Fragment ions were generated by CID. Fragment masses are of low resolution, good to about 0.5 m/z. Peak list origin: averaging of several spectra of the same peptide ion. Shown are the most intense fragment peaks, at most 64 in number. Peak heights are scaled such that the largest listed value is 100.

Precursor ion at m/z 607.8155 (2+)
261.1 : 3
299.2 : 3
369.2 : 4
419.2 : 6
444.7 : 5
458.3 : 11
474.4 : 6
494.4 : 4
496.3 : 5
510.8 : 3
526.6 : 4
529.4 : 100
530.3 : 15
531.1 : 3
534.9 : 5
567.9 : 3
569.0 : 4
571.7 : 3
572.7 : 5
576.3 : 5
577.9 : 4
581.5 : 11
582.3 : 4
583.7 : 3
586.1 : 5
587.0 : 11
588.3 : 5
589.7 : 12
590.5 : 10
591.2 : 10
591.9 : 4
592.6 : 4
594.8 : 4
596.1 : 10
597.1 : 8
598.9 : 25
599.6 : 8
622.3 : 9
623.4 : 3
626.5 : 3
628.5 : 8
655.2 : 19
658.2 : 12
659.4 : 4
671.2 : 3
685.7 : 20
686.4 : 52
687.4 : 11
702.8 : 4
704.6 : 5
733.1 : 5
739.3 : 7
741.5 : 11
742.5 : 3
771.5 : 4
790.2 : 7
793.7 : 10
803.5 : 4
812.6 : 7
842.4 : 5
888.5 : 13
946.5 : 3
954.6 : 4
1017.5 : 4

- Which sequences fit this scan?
  YYM(ox)LVPSAVR
Confidence: 0.99

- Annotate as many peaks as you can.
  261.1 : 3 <?>
299.2 : 3 <a2>
369.2 : 4 <?>
419.2 : 6 <?>
444.7 : 5 <?>
458.3 : 11 <?>
474.4 : 6 <?>
494.4 : 4 <?>
496.3 : 5 <?>
510.8 : 3 <?>
526.6 : 4 <?>
529.4 : 100 <y5>
530.3 : 15 <y5 M+1>
531.1 : 3 <?>
534.9 : 5 <?>
567.9 : 3 <?>
569.0 : 4 <?>
571.7 : 3 <?>
572.7 : 5 <?>
576.3 : 5 <?>
577.9 : 4 <?>
581.5 : 11 <?>
582.3 : 4 <?>
583.7 : 3 <?>
586.1 : 5 <?>
587.0 : 11 <?>
588.3 : 5 <?>
589.7 : 12 <?>
590.5 : 10 <?>
591.2 : 10 <?>
591.9 : 4 <?>
592.6 : 4 <?>
594.8 : 4 <?>
596.1 : 10 <?>
597.1 : 8 <?>
598.9 : 25 <p-H2O^2>
599.6 : 8 <?>
622.3 : 9 <?>
623.4 : 3 <?>
626.5 : 3 <?>
628.5 : 8 <y6>
655.2 : 19 <?>
658.2 : 12 <?>
659.4 : 4 <?>
671.2 : 3 <?>
685.7 : 20 <?>
686.4 : 52 <b5>
687.4 : 11 <b5 M+1>
702.8 : 4 <?>
704.6 : 5 <?>
733.1 : 5 <?>
739.3 : 7 <?>
741.5 : 11 <y7>
742.5 : 3 <y7 M+1>
771.5 : 4 <?>
790.2 : 7 <?>
793.7 : 10 <?>
803.5 : 4 <?>
812.6 : 7 <?>
842.4 : 5 <?>
888.5 : 13 <y8>
946.5 : 3 <?>
954.6 : 4 <?>
1017.5 : 4 <?>

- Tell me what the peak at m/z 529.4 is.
  Ion y5 is the peak at m/z 529.4: the last 5 residues (PSAVR), charge 1+.

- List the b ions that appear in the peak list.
  b5.